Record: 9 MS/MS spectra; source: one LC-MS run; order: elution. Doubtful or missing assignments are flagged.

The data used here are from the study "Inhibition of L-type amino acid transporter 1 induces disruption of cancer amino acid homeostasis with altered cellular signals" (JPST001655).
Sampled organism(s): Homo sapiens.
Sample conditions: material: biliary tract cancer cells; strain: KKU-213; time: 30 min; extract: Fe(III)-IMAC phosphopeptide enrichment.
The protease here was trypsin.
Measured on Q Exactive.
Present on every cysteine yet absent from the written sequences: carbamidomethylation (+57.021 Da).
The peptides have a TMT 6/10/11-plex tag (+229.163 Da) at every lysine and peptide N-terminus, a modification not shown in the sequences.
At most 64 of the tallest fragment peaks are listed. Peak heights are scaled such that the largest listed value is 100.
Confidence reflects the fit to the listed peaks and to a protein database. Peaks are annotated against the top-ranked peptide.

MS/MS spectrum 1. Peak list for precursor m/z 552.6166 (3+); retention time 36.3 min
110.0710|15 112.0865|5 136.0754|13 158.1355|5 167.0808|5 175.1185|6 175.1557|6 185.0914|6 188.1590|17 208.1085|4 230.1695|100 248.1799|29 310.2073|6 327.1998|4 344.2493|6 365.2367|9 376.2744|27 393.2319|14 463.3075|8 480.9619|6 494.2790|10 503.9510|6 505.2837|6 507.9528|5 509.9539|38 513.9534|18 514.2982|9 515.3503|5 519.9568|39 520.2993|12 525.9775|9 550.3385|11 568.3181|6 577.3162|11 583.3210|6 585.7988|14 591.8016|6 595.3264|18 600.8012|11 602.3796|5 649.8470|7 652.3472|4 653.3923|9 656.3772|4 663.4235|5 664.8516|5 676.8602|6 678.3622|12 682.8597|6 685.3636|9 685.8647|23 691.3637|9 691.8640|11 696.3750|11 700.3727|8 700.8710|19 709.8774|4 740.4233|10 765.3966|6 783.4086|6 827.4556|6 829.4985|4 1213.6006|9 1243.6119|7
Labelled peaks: 112.0865 = Imm-R-NH3 | 136.0754 = Imm-Y | 230.1695 = intact tag | 310.2073 = y3++ | 365.2367 = a1 | 376.2744 = y1 | 393.2319 = b1 | 494.2790 = b2 | 515.3503 = y2-NH3 | 519.9568 = prec-H3PO4+++ | 577.3162 = b3-H2O | 583.3210 = y9-H3PO4++ | 591.8016 = b9-H3PO4++ | 595.3264 = b3 | 602.3796 = y3-NH3 | 678.3622 = b4-H2O | 696.3750 = b4 | 765.3966 = b5-H2O | 783.4086 = b5
Ranked matches: {"YTTTSSS[+79.9663]SRK": "tentative", "YTTTSS[+79.9663]SSRK": "doubtful", "YTTTS[+79.9663]SSSRK": "doubtful"}
Measured neutral mass: 1654.828 Da

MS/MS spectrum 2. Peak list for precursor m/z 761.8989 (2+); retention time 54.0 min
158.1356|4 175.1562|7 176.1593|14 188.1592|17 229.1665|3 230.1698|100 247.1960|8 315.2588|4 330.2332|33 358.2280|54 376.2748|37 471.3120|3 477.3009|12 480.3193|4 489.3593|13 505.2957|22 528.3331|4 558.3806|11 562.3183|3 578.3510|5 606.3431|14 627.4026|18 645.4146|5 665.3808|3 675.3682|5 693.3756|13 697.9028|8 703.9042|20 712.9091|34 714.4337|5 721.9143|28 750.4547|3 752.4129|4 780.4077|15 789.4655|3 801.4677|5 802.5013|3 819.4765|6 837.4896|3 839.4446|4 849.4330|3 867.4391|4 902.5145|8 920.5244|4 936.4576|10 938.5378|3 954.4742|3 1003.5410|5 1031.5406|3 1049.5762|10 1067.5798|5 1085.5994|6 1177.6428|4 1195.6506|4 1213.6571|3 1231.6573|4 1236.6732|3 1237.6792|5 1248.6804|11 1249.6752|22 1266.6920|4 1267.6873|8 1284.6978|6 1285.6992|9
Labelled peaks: 230.1698 = intact tag | 330.2332 = a1 | 358.2280 = b1 | 376.2748 = y1 | 477.3009 = a2 | 489.3593 = y2 | 505.2957 = b2 | 558.3806 = y3-H3PO4 | 578.3510 = a3 | 606.3431 = b3 | 645.4146 = y4-H3PO4 | 665.3808 = a4 | 675.3682 = b4-H2O | 693.3756 = b4 | 712.9091 = prec-H3PO4++ | 752.4129 = a5 | 780.4077 = b5 | 819.4765 = y6-H3PO4 | 839.4446 = a6 | 849.4330 = b6-H2O | 867.4391 = b6 | 920.5244 = y7-H3PO4 | 936.4576 = b7-H3PO4
Ranked matches: {"QFTSSSS[+79.9663]IK": "confident"}
PTMs: phosphorylation on S7
Elemental formula: C58[13C]8H110N13[15N]2O23P
Bonds covered: 8 of 8
Protein match: Keratin, type I cytoskeletal 17 (KRT17, Q04695)
Organism: Homo sapiens
Measured neutral mass: 1521.783 Da

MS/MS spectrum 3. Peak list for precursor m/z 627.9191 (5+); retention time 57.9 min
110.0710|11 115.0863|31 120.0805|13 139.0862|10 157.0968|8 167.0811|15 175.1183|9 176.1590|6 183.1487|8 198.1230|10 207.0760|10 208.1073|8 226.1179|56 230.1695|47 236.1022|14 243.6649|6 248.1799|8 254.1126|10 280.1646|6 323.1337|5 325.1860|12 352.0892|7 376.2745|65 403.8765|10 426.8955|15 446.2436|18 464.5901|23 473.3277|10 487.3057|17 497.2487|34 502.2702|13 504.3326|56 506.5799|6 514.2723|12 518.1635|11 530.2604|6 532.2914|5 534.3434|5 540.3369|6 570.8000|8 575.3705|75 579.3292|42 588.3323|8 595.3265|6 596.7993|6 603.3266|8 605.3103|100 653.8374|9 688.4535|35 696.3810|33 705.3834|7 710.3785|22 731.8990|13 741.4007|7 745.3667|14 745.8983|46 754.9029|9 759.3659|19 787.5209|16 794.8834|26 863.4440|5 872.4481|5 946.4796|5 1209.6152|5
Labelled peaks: 110.0710 = Imm-H | 198.1230 = int(PQ-CO) | 226.1179 = int(PQ) | 230.1695 = intact tag | 325.1860 = int(PQV) | 352.0892 = int(PSS[+79.9663]) | 376.2745 = y1 | 446.2436 = b2 | 487.3057 = y2-NH3 | 502.2702 = b7++ | 504.3326 = y2 | 506.5799 = b11+++ | 530.2604 = b12+++ | 570.8000 = b8++ | 575.3705 = y3 | 605.3103 = b9-H3PO4++ | 653.8374 = b10-H3PO4++ | 688.4535 = y4 | 710.3785 = b11-H3PO4++ | 745.8983 = b12-H3PO4++ | 759.3659 = b11++ | 787.5209 = y5 | 794.8834 = b12++ | 1209.6152 = b9-H3PO4
Ranked matches: {"TDSQSVRHS[+79.9663]PIAPSS[+79.9663]PSPQVLAQK": "tentative", "TDSQSVRHS[+79.9663]PIAPSSPS[+79.9663]PQVLAQK": "doubtful", "TDSQSVRHS[+79.9663]PIAPS[+79.9663]SPSPQVLAQK": "doubtful"}
Protein match: Inner centromere protein (INCENP, Q9NQS7)
Organism: Homo sapiens
Measured neutral mass: 3134.559 Da

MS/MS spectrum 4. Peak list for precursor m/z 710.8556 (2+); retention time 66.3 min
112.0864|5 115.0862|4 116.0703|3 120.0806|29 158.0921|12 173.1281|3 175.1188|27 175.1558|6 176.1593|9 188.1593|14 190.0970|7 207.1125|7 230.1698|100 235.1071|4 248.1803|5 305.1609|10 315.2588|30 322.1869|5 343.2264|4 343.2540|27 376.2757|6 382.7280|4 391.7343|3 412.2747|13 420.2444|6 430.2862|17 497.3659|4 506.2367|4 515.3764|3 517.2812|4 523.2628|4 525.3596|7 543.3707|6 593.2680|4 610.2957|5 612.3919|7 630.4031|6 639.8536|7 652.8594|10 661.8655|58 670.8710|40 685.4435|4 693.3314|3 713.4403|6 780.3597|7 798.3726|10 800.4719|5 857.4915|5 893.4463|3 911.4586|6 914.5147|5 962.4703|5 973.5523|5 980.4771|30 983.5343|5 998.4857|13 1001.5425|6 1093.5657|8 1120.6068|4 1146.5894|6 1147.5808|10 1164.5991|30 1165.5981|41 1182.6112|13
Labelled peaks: 112.0864 = Imm-R-NH3 | 120.0806 = Imm-F | 158.0921 = y1-NH3 | 175.1188 = y1 | 207.1125 = int(SF-CO) | 230.1698 = intact tag | 235.1071 = int(SF) | 305.1609 = y2-NH3 | 315.2588 = a1 | 322.1869 = y2 | 343.2540 = b1 | 412.2747 = b2-H2O | 430.2862 = b2 | 506.2367 = y5-NH3 | 515.3764 = a3 | 523.2628 = y5 | 525.3596 = b3-H2O | 543.3707 = b3 | 593.2680 = y6-NH3 | 610.2957 = y6 | 612.3919 = b4-H2O | 630.4031 = b4 | 661.8655 = prec-H3PO4++ | 693.3314 = y7-H3PO4 | 713.4403 = b5-H3PO4 | 780.3597 = y8-H3PO4 | 800.4719 = b6-H3PO4 | 857.4915 = b7-H3PO4 | 893.4463 = y9-H3PO4 | 914.5147 = b8-H3PO4 | 980.4771 = y10-H3PO4 | 1001.5425 = b9-H3PO4
Ranked matches: {"ISIST[+79.9663]SGGSFR": "leaning", "IS[+79.9663]ISTSGGSFR": "doubtful", "ISIS[+79.9663]TSGGSFR": "doubtful"}
Protein match: Keratin, type II cytoskeletal 5 (KRT5, P13647)
Organism: Homo sapiens
Measured neutral mass: 1419.697 Da

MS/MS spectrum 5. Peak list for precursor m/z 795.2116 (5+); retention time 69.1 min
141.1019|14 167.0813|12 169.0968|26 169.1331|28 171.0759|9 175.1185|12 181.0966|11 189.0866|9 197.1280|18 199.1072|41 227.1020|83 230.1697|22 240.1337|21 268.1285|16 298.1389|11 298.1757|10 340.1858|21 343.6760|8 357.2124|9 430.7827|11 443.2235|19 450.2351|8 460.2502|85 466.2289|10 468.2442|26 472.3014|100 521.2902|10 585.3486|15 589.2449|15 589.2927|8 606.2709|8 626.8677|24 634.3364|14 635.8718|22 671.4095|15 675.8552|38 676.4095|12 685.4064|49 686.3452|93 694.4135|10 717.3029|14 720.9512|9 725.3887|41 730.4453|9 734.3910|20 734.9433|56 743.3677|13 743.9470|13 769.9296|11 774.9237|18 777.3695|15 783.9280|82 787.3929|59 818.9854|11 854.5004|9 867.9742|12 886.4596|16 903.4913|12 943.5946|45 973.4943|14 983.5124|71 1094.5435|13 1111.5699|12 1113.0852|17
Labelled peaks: 141.1019 = int(PA-CO) | 169.0968 = int(PA) | 169.1331 = int(VP-CO) | 171.0759 = int(ST-H2O) | 175.1185 = y1 | 181.0966 = int(TP-H2O) | 189.0866 = int(ST) | 197.1280 = int(VP) | 199.1072 = int(TP) | 227.1020 = int(PE) | 230.1697 = intact tag | 240.1337 = int(PAA) | 298.1389 = int(APE) | 298.1757 = int(PVT) | 340.1858 = int(PEL) | 343.6760 = y6++ | 430.7827 = b4++ | 443.2235 = y4-NH3 | 460.2502 = y4 | 466.2289 = int(PAAPE) | 468.2442 = int(PELQ) | 472.3014 = b5-H3PO4++ | 521.2902 = b5++ | 585.3486 = b7-H3PO4++ | 589.2449 = int(PSTSTD) | 589.2927 = y5 | 634.3364 = b7++ | 635.8718 = b8-H3PO4++ | 675.8552 = b8-H2O++ | 685.4064 = b9-H3PO4++ | 686.3452 = y6 | 725.3887 = b9-H2O++ | 734.3910 = b9++ | 734.9433 = b10-H3PO4++ | 774.9237 = b10-H2O++ | 783.9280 = b10++ | 787.3929 = y7 | 818.9854 = b12-H3PO4++ | 854.5004 = b13-H3PO4++ | 867.9742 = b12++ | 886.4596 = y8 | 903.4913 = b13++ | 943.5946 = b5-H3PO4 | 983.5124 = y9 | 1094.5435 = y10-NH3 | 1111.5699 = y10
Ranked matches: {"SSVKT[+79.9663]PETVVPAAPELQPSTSTDQPVTPEPTSR": "fairly confident", "SS[+79.9663]VKTPETVVPAAPELQPSTSTDQPVTPEPTSR": "doubtful", "S[+79.9663]SVKTPETVVPAAPELQPSTSTDQPVTPEPTSR": "doubtful"}
PTMs: phosphorylation on T5
Elemental formula: C163[13C]8H282N41[15N]2O62P
Bonds covered: 15 of 32
Protein match: Mediator of DNA damage checkpoint protein 1 (MDC1, Q14676)
Organism: Homo sapiens
Measured neutral mass: 3971.022 Da

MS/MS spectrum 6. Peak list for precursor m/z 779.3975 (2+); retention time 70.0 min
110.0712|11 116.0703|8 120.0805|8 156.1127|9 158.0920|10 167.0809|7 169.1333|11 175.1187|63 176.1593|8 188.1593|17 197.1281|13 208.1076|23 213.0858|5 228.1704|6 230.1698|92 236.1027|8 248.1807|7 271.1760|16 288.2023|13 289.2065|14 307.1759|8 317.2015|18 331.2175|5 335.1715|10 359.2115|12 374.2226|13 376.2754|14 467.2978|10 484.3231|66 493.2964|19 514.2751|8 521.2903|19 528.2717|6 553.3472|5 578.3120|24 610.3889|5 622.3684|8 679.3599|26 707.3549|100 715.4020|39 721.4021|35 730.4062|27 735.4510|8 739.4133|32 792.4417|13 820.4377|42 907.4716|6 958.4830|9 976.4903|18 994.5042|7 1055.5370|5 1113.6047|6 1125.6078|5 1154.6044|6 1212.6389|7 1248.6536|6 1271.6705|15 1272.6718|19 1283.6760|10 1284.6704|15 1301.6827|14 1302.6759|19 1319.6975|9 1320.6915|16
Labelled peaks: 120.0805 = Imm-F | 158.0920 = y1-NH3 | 169.1333 = int(PV-CO) | 175.1187 = y1 | 197.1281 = int(PV) | 230.1698 = intact tag | 271.1760 = y2-NH3 | 288.2023 = y2 | 289.2065 = a1 | 317.2015 = b1 | 374.2226 = b2 | 467.2978 = y4-NH3 | 484.3231 = y4 | 493.2964 = a3 | 521.2903 = b3 | 553.3472 = y5-H3PO4 | 578.3120 = b4 | 679.3599 = a5 | 707.3549 = b5 | 730.4062 = prec-H3PO4++ | 792.4417 = a6 | 820.4377 = b6 | 907.4716 = b7 | 976.4903 = b8-H3PO4
Ranked matches: {"SGFGEISS[+79.9663]PVIR": "confident"}
PTMs: phosphorylation on S8
Elemental formula: C63[13C]4H110N16[15N]O23P
Bonds covered: 10 of 11
Protein match: Nuclear pore complex protein Nup107 (NUP107, P57740)
Organism: Homo sapiens
Measured neutral mass: 1556.780 Da

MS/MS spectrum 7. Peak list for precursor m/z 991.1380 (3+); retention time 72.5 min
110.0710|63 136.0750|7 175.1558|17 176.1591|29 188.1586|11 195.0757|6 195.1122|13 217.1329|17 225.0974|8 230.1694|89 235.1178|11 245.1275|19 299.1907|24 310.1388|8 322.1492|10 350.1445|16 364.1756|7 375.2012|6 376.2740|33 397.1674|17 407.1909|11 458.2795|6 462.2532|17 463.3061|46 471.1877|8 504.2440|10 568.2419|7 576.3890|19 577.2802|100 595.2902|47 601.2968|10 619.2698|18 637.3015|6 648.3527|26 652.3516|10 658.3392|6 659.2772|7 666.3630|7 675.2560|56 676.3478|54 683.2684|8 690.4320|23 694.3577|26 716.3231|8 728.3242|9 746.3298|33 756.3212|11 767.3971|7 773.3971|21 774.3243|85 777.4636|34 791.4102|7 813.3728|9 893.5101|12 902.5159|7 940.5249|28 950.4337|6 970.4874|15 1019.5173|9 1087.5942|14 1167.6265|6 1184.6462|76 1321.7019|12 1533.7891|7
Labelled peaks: 110.0710 = Imm-H | 136.0750 = Imm-Y | 195.1122 = int(PP) | 217.1329 = int(PF-CO) | 230.1694 = intact tag | 235.1178 = int(HP) | 245.1275 = int(PF) | 350.1445 = int(PDH) | 376.2740 = y1 | 397.1674 = b1 | 462.2532 = b2-H3PO4 | 463.3061 = y2 | 471.1877 = int(PPM[+15.9949]E) | 568.2419 = int(PPPM[+15.9949]E) | 576.3890 = y3 | 577.2802 = b3-H3PO4 | 652.3516 = y9-H2O++ | 675.2560 = b3 | 676.3478 = b4-H3PO4 | 683.2684 = int(PPM[+15.9949]EPD) | 690.4320 = y4 | 746.3298 = a4 | 756.3212 = b4-H2O | 767.3971 = y11++ | 773.3971 = b5-H3PO4 | 774.3243 = b4 | 777.4636 = y5 | 940.5249 = y6 | 1087.5942 = y7 | 1167.6265 = y8-NH3 | 1184.6462 = y8 | 1321.7019 = y9 | 1533.7891 = y11
Ranked matches: {"S[+79.9663]YDVPPPPM[+15.9949]EPDHPFYSNISK": "confident"}
PTMs: phosphorylation on S1 and oxidation on M9
Elemental formula: C127[13C]8H198N27[15N]2O42PS
Bonds covered: 13 of 20
Measured neutral mass: 2970.392 Da

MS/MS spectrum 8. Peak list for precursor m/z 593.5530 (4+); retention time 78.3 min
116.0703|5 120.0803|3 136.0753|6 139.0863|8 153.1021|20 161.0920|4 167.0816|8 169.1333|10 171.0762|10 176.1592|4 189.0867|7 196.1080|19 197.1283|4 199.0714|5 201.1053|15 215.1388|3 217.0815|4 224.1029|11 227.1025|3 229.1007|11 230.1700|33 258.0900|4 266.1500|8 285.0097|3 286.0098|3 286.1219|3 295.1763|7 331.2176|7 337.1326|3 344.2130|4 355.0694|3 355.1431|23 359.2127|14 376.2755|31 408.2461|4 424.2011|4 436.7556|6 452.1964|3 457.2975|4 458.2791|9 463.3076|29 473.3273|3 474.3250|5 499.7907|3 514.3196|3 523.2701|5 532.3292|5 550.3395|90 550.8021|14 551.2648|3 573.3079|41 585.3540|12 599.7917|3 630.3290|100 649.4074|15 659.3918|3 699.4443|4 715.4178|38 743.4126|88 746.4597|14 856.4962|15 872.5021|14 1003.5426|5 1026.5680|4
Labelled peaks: 161.0920 = int(TS-CO) | 169.1333 = int(PV-CO) | 171.0762 = int(TS-H2O) | 189.0867 = int(TS) | 197.1283 = int(PV) | 199.0714 = int(SE-H2O) | 201.1053 = int(PM-CO) | 215.1388 = int(LT) | 217.0815 = int(SE) | 227.1025 = int(EP) | 229.1007 = int(PM) | 230.1700 = intact tag | 286.1219 = int(PMG) | 331.2176 = a1 | 359.2127 = b1 | 376.2755 = y1 | 408.2461 = y6-H3PO4++ | 436.7556 = y7-H3PO4++ | 458.2791 = b2 | 463.3076 = y2 | 532.3292 = y3-H2O | 550.3395 = y3 | 550.8021 = y9-H3PO4++ | 551.2648 = y8++ | 573.3079 = b3 | 599.7917 = y9++ | 630.3290 = b4 | 649.4074 = y4 | 715.4178 = a5 | 743.4126 = b5 | 746.4597 = y5 | 856.4962 = b6 | 872.5021 = y7-H3PO4 | 1003.5426 = y8-H3PO4 | 1026.5680 = b8-H2O
Ranked matches: {"EVDGLLTSEPMGS[+79.9663]PVSSK": "confident"}
PTMs: phosphorylation on S13
Elemental formula: C93[13C]8H170N21[15N]2O37PS
Bonds covered: 13 of 17
Protein match: Ataxin-2-like protein (ATXN2L, Q8WWM7)
Organism: Homo sapiens
Measured neutral mass: 2370.183 Da

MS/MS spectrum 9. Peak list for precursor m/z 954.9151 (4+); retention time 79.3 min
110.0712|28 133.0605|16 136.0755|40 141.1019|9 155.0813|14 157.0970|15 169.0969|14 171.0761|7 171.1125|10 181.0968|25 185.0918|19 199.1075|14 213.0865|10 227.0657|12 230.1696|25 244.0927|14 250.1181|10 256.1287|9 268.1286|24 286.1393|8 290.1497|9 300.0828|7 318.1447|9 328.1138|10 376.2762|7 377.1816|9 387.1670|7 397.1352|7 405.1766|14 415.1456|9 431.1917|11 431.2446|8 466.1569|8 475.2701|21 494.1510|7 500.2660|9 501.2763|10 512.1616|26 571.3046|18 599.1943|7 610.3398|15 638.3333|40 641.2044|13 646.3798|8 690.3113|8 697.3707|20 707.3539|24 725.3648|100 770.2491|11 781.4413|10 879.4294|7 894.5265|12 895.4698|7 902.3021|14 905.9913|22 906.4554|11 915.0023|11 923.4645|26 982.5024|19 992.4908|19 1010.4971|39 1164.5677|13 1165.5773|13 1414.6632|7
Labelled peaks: 133.0605 = y1 | 136.0755 = Imm-Y | 230.1696 = intact tag | 244.0927 = y2-H2O | 256.1287 = int(SPA) | 268.1286 = int(SPT-H2O) | 286.1393 = int(SPT) | 318.1447 = int(PGY) | 328.1138 = int(PDD) | 405.1766 = int(SPGY) | 415.1456 = int(SPDD) | 475.2701 = b3 | 610.3398 = a4 | 638.3333 = b4 | 697.3707 = a5 | 707.3539 = b5-H2O | 725.3648 = b5 | 895.4698 = a7 | 902.3021 = y8-H3PO4 | 923.4645 = b7 | 982.5024 = a8 | 992.4908 = b8-H2O | 1010.4971 = b8 | 1164.5677 = b10 | 1165.5773 = b10 13C | 1414.6632 = b12
Ranked matches: {"GSTYSPTSPGYSPTSPTYSLTSPAISPDDS[+79.9663]DEEN": "doubtful", "GSTYSPTSPGYSPTSPTYSLTSPAIS[+79.9663]PDDSDEEN": "doubtful", "GSTYSPTSPGYSPTS[+79.9663]PTYSLTSPAISPDDSDEEN": "doubtful", "GSTYSPTSPGYSPTSPTYSLTS[+79.9663]PAISPDDSDEEN": "doubtful"}
Measured neutral mass: 3815.631 Da